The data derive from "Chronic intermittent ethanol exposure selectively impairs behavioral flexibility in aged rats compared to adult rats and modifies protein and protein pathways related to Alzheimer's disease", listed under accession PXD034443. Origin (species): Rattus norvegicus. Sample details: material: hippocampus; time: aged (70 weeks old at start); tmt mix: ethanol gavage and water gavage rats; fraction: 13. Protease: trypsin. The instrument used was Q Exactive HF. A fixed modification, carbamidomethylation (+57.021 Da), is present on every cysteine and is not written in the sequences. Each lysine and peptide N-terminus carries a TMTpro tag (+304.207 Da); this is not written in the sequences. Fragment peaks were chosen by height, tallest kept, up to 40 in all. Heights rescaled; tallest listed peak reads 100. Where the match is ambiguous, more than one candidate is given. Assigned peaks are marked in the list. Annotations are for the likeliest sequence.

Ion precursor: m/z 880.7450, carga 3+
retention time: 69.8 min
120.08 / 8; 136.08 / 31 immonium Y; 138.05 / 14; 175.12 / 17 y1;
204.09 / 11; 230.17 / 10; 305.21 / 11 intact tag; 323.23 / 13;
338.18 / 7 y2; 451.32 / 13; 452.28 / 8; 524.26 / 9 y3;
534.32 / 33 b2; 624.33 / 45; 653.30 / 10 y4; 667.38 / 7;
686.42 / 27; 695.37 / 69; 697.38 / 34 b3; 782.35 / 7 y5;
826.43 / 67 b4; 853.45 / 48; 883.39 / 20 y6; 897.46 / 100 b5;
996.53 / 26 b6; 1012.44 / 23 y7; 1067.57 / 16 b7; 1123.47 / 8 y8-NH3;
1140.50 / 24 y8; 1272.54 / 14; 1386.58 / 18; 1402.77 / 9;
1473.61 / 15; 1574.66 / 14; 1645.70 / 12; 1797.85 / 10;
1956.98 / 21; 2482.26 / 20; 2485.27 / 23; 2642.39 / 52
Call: TQYEAVATSNMQETEEWYR
How sure: very high, 99%
Modified residues: only the fixed ones
Chemical formula: C108[13C]7H171N27[15N]2O40S
Theoretical neutral mass: 2639.2134 Da
Mass error: -0.1 ppm
Share of listed intensity explained: 48%
From protein: Glial fibrillary acidic protein (Gfap, P47819)